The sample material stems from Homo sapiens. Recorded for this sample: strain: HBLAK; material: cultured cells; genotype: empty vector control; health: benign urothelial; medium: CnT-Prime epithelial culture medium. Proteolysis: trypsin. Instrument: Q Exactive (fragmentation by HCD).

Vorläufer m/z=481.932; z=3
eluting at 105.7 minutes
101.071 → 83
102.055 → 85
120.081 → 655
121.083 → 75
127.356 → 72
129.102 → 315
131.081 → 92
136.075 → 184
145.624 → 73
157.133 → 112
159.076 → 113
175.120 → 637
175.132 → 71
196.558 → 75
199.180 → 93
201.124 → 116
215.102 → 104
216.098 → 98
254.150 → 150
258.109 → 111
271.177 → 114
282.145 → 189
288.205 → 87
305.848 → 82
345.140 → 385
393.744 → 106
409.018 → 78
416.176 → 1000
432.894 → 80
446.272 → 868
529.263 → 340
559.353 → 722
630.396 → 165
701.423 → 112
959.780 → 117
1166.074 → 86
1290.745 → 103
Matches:
#1 (+57.02)-TGEAIVDAALSALR (fairly high)
Calculated mass: 1442.7729 Da
Share of listed intensity explained: 65%
Bond coverage: 11 of 13
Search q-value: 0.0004
Source protein: Protein disulfide-isomerase A6 (PDIA6, Q15084)
Species: Homo sapiens
Precursor neutral mass: 1442.774 Da
Order not shown by the fragments: V6-D7, S11-A12
Peaks accounted for: {"imm(E)": 102.06, "a1": 131.08, "b1": 159.08, "y1": 175.12, "int. LS": 201.12, "int. VD": 215.10, "b2": 216.10, "int. GEA": 258.11, "y2-NH3": 271.18, "y2": 288.21, "b3": 345.14, "b4": 416.18, "y4": 446.27, "b5": 529.26, "y5": 559.35, "y6": 630.40, "y7": 701.42}